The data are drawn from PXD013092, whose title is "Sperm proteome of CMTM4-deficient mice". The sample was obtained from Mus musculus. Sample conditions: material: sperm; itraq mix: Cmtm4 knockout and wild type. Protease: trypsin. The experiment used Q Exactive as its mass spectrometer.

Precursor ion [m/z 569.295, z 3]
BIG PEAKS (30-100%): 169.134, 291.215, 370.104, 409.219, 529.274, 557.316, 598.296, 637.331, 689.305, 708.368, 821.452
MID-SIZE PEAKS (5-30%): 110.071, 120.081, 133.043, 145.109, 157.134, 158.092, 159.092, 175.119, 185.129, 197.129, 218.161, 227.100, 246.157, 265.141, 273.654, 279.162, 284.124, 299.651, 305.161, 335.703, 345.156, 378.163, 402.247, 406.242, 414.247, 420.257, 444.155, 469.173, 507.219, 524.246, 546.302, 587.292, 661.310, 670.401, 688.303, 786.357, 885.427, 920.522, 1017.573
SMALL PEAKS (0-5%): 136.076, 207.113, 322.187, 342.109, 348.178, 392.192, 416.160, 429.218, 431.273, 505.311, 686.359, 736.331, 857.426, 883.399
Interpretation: [iTRAQ4plex]-TPADC[Carbamidomethyl]PVIAIDSFR
Match probability: 0.99
Lower-ranked matches: none close
Elemental formula: C72[13C]3H120N19[15N]O23S
Bond coverage: 12 of 13
Protein: Endoplasmic reticulum resident protein 44 (Erp44, Q9D1Q6)
Taxon: Mus musculus
Annotation:
120.081 → immonium F
133.043 → immonium C(cam)
145.109 → whole tag
157.134 → internal IA-CO
158.092 → y1-NH3
169.134 → internal PV-CO
175.119 → y1
185.129 → internal IA
197.129 → internal PV
218.161 → a1
246.157 → b1
284.124 → internal PAD
305.161 → y2-NH3
322.187 → y2
392.192 → y3-NH3
409.219 → y3
414.247 → b3
444.155 → internal PADC[Carbamidomethyl]
507.219 → y4-NH3
524.246 → y4
529.274 → b4
637.331 → y5
661.310 → a5
689.305 → b5
708.368 → y6
786.357 → b6
821.452 → y7
857.426 → a7
885.427 → b7
920.522 → y8
1017.573 → y9